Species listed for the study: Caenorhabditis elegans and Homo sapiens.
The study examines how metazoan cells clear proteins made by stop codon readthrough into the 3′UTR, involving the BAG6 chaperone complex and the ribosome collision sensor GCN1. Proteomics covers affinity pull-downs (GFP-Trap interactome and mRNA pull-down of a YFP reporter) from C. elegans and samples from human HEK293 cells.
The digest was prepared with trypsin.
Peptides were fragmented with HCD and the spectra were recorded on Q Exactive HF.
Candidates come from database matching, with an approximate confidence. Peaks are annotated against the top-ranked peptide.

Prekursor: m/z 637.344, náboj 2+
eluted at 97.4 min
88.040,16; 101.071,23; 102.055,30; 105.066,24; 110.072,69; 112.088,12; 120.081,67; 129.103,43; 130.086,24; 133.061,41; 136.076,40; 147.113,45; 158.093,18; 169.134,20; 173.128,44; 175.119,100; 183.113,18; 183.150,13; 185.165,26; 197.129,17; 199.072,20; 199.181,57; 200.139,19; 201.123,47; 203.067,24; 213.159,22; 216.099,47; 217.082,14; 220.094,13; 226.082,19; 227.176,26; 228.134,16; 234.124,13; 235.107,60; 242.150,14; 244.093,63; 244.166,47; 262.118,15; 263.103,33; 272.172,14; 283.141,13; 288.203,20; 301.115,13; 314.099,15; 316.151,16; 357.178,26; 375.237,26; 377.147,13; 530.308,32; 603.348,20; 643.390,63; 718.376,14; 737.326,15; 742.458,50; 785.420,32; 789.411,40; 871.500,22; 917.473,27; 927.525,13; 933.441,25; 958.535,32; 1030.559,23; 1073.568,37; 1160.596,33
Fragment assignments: 175.119 y1 +R, 288.203 y2 +L, 530.308 y4 +NQ, 643.390 y5 +L, 742.458 y6 +V, 871.500 y7 +E, 958.535 y8 +S, 1073.568 y9 +D, 1160.596 y10 +S, 201.123 b2 +LS, 316.151 b3 +D, 158.093 y1-NH3, 183.113 b2-H2O, 173.128 a2, 88.040 D immonium, 101.071 Q immonium, 102.055 E immonium, 112.088 R-NH3 immonium
Candidate sequences:
1) LSDSEVLNQLR: 99%
Chemical formula: C53H92N16O20
Share of listed intensity explained: 32%
Bonds covered: 9 of 10
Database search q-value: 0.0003
Observed mass: 1272.673 Da